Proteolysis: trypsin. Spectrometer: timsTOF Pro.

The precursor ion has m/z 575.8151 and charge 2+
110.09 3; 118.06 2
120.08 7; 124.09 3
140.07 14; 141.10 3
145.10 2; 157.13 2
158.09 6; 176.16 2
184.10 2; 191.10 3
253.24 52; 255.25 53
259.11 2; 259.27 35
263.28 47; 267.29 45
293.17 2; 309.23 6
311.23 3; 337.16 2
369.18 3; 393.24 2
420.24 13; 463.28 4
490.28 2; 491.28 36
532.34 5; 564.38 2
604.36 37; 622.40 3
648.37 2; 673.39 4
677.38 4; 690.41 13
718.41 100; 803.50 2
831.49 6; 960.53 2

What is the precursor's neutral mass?
1149.616 Da, calculated as (m/z − 1.00728) × 2.

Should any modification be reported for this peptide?
Yes. Modification(s): a TMTpro tag on the N-terminus.

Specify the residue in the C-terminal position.
Alanine, i.e. A.

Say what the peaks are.
mz,ion
191.10,y2 +TA
420.24,b1 +[TMTpro]-D
491.28,b2 +A
604.36,b3 +L
718.41,b4 +N
831.49,b5 +I
960.53,b6 +E
463.28,a2
690.41,a4
803.50,a5

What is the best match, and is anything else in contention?
1. [TMTpro]-DALNIETA: 0.98

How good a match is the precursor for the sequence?
Compared with the calculated m/z (575.8174), the error amounts to -4.0 ppm.

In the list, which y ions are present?
y2.

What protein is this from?
Annexin (Anxa2, A0A8C2QG32), residues 38 to 45; it is shared, with other genes numbering 1.